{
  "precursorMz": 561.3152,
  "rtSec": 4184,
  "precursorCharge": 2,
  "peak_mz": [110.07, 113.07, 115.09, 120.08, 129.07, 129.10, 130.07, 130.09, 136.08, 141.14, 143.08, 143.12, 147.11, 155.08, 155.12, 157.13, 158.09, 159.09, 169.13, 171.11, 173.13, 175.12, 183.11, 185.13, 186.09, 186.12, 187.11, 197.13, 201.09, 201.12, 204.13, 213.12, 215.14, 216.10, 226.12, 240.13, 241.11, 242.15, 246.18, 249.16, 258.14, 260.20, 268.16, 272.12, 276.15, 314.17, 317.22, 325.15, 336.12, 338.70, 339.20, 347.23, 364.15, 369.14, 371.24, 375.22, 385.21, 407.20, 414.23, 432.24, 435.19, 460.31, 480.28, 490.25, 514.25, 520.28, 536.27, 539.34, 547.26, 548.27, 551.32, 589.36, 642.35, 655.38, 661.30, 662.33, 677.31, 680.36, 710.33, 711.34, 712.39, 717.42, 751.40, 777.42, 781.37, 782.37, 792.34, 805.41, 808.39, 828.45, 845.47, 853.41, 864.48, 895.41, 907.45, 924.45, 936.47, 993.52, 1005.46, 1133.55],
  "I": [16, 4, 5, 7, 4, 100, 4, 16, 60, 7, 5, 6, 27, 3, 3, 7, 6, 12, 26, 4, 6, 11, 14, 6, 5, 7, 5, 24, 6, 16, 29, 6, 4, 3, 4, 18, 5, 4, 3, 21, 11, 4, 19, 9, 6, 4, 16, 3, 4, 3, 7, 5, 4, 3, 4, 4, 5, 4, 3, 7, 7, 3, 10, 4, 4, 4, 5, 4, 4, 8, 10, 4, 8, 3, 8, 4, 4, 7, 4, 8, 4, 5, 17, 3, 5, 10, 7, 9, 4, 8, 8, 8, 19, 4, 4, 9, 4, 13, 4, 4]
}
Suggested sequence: YLQQELTVK
Confidence: 99%
Other contenders: none close
Mods: none; Calculated monoisotopic mass: 1120.6128 Da; Precursor mass error: +2.7 ppm; Intensity explained: 29%; Protein: Coiled-coil domain-containing protein 186 (Ccdc186, Q8C9S4); Protein's organism: Mus musculus
Assigned peaks: y1-H2O (129.10); y1-NH3 (130.09); Y immonium (136.08); y1 (147.11); y2 (246.18); a2 (249.16); y3 (347.23); y7-H2O^2+ (414.23); y4 (460.31); y5 (589.36); y6 (717.42); y7-NH3 (828.45); y7 (845.47)
Probable second peptide in the scan: EVNAVDSEHEKNVMNDAWR, charge 4, m/z 561.51; its peaks: y1 (175.12); y3 (432.24); y4 (547.26); y5 (661.30); y6 (792.34); y8 (1005.46); y9 (1133.55)

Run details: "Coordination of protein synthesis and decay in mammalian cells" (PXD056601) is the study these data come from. Source organism: Mus musculus. Enzymatic digestion was performed using trypsin. Precursors were fragmented using HCD; instrument: Orbitrap Exploris 480.